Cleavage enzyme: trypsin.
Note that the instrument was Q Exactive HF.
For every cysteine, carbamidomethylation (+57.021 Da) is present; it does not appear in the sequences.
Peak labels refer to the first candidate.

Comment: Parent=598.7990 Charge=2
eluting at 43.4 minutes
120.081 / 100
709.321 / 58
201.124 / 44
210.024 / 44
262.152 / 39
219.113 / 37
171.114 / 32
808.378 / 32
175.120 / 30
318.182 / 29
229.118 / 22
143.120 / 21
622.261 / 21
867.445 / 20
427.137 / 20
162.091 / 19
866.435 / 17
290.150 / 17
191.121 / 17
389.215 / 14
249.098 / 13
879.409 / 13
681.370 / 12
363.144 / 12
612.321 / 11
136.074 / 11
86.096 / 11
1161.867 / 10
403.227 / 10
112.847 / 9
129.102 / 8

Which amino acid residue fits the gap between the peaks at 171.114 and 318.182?
The spacing comes out at 147.068. That corresponds to phenylalanine (F), residue mass 147.068.

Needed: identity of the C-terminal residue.
Arginine [R].

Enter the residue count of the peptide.
Peptide length = 12 residues.

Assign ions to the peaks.
175.120 is y1, 262.152 is y2, 709.321 is y7, 808.378 is y8, 879.409 is y9, 171.114 is b2, 318.182 is b3, 389.215 is b4, 143.120 is a2, 219.113 is int. AF, 290.150 is int. AFA, 120.081 is immonium F

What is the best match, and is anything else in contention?
VAFAVSSGTDSR (confidence 99%)

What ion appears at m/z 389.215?
The signal at m/z 389.215 is annotated b4: the first 4 residues (VAFA), charge 1+.

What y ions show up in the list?
y1, y2, y7, y8 and y9.